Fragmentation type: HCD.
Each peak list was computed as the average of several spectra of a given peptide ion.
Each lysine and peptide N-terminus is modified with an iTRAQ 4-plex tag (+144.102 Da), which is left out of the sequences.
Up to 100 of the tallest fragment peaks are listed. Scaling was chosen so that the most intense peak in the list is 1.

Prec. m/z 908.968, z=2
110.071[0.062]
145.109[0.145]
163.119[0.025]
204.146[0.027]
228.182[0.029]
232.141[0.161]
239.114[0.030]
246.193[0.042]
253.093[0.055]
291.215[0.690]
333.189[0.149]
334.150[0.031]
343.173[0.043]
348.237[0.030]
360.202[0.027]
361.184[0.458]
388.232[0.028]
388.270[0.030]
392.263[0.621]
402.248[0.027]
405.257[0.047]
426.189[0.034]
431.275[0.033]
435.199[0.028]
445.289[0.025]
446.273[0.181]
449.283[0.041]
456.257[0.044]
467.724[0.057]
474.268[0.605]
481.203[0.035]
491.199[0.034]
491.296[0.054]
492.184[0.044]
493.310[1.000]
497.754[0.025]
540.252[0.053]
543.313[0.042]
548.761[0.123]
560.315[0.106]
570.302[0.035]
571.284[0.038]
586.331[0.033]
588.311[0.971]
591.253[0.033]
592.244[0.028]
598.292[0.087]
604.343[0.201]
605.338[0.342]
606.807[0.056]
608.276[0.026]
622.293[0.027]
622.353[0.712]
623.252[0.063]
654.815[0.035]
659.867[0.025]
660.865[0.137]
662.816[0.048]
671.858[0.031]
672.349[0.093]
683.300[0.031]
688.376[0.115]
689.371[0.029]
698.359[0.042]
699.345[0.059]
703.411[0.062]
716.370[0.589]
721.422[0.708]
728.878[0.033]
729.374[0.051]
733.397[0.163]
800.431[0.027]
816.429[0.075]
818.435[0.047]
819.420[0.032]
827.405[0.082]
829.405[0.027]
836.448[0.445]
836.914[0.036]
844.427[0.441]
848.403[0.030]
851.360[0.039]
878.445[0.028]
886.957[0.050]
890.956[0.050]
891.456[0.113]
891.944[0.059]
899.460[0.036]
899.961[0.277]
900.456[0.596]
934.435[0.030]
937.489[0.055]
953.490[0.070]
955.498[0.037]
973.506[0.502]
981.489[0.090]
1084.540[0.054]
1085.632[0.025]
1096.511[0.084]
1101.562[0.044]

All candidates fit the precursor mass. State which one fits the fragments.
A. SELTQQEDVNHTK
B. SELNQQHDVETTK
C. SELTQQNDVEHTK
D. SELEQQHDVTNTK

B, peptide SELNQQHDVETTK.

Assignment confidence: 99%
Peak identities: 110.071 = H immonium; 145.109 = cleaved tag; 204.146 = a1; 232.141 = b1; 253.093 = internal-HD; 291.215 = y1; 333.189 = a2; 343.173 = b2-H2O; 361.184 = b2; 392.263 = y2; 446.273 = a3; 456.257 = b3-H2O; 474.268 = b3; 481.203 = internal-HDVE; 493.310 = y3; 540.252 = b8-NH3^2; 548.761 = b8^2; 560.315 = a4; 570.302 = b4-H2O; 571.284 = b4-NH3; 588.311 = b4; 598.292 = b9^2; 604.343 = y4-H2O; 606.807 = y9-NH3^2; 622.353 = y4; 662.816 = b10^2; 688.376 = a5; 689.371 = a5 M+1; 698.359 = b5-H2O; 699.345 = b5-NH3; 703.411 = y5-H2O; 716.370 = b5; 721.422 = y5; 728.878 = y11^2; 729.374 = y11^2 M+1; 816.429 = a6; 818.435 = y6-H2O; 819.420 = y6-NH3; 827.405 = b6-NH3; 836.448 = y6; 844.427 = b6; 899.961 = prec-H2O^2; 900.456 = prec-NH3^2; 953.490 = a7; 955.498 = y7-H2O; 973.506 = y7; 981.489 = b7; 1084.540 = y8-NH3; 1096.511 = b8; 1101.562 = y8